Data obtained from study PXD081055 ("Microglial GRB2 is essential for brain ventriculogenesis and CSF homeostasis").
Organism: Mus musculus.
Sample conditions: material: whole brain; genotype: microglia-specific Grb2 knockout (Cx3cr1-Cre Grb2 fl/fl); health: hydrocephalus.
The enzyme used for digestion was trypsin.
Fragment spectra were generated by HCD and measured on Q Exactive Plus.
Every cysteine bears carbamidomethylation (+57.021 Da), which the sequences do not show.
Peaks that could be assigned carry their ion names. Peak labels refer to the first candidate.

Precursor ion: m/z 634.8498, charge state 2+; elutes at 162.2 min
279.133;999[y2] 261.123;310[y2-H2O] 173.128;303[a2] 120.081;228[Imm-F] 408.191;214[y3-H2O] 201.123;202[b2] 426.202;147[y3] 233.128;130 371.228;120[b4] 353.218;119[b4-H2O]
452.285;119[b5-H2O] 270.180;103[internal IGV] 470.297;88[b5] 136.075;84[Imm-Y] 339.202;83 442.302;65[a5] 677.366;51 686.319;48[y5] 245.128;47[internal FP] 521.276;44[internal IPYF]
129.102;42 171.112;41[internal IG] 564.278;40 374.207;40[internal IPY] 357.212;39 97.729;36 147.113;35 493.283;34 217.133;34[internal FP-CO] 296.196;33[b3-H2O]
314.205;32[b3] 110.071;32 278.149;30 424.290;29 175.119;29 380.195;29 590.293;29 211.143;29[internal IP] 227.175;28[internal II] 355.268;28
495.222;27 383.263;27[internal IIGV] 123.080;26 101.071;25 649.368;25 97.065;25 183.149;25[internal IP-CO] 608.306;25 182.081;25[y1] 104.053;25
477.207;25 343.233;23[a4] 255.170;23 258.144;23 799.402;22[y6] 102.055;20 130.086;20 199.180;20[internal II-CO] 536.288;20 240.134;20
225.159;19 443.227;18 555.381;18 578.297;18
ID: SIIGVIPYFPY, 99%
Modifications: none
Molecular formula: C65H93N11O15
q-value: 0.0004
Protein: Phosphoribosyl pyrophosphate synthase-associated protein 2 (Prpsap2, Q8R574)
Protein positions: 103-113
Neutral mass: 1267.685 Da